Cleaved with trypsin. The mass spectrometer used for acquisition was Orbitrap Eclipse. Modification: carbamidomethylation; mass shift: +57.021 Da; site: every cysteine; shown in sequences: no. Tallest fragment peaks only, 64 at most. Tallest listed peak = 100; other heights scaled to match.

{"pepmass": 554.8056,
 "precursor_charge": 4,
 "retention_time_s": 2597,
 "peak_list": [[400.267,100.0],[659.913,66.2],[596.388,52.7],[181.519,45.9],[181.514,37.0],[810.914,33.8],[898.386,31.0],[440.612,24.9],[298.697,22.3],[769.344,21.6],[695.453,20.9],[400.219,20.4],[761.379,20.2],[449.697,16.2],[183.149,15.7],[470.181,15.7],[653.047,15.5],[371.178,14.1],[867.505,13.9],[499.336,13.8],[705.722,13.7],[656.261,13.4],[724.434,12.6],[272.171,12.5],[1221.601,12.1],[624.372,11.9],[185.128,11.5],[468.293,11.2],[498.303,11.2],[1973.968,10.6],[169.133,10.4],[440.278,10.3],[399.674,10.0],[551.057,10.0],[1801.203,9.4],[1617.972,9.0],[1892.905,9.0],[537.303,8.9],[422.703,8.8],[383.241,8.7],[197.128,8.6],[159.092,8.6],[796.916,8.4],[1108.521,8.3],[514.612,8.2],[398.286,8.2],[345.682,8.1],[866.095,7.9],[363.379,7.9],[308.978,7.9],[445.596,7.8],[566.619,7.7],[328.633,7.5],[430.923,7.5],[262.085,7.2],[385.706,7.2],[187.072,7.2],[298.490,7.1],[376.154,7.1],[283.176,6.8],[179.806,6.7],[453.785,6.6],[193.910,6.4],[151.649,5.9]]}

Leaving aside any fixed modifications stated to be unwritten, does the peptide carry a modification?
No, nothing to report.

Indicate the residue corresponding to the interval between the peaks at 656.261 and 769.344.
Subtraction gives 113.083, which matches the residue mass of leucine or isoleucine (L/I) (113.084).

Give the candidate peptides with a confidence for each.
TCAHWLEPILKGDVPVPRK
Conf.: confident
Next best: none

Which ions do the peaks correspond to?
400.267 y3, 499.336 y4, 596.388 y5, 298.697 y5²⁺, 695.453 y6, 867.505 y8, 498.303 y9²⁺, 659.913 y12²⁺, 440.278 y12³⁺, 724.434 y13²⁺, 705.722 y18³⁺, 262.085 b2, 470.181 b4, 656.261 b5, 328.633 b5²⁺, 769.344 b6, 898.386 b7, 449.697 b7²⁺, 1108.521 b9, 1221.601 b10, 761.379 b13²⁺, 810.914 b14²⁺, 383.241 y3-NH3, 169.133 internal-VP-CO, 197.128 internal-VP, 400.219 internal-KGDV, 624.372 internal-PILKGD, 159.092 imm(W)